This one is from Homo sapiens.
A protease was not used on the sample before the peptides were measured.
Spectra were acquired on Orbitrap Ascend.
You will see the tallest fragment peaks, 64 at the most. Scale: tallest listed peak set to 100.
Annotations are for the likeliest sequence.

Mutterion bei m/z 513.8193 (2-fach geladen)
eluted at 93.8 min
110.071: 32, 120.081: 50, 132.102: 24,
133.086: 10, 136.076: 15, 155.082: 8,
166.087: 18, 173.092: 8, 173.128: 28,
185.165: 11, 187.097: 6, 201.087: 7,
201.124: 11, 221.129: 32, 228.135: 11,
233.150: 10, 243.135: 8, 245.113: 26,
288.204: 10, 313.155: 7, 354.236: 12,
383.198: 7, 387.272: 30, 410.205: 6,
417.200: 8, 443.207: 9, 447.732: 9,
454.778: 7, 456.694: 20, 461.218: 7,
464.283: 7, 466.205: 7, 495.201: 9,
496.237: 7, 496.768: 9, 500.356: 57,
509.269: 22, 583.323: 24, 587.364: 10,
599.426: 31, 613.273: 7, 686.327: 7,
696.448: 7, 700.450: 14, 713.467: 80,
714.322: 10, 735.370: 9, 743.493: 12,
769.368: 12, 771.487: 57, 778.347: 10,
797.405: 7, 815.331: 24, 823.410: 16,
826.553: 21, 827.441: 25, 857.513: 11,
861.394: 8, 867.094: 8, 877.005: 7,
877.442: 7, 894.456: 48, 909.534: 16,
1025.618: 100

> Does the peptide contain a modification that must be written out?
No reportable modification.

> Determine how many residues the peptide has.
Peptide length = 9 residues.

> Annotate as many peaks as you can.
  132.102 y(1)
  288.204 y(2)
  387.272 y(3)
  500.356 y(4)
  599.426 y(5)
  713.467 y(6)
  826.553 y(7)
  201.087 b(2)
  696.448 y(6)-NH3
  410.205 b(4)-H2O
  509.269 b(5)-H2O
  173.092 a(2)

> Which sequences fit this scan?
EALNVIVRL
Estimated confidence: firm, 99%

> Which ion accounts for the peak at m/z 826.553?
m/z 826.553 is due to y(7), that is, the last 7 residues (LNVIVRL), charge 1+.

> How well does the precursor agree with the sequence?
The mass error is +0.7 ppm, as the calculated m/z is 513.8189.

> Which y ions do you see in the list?
y1, y2, y3, y4, y5, y6 and y7.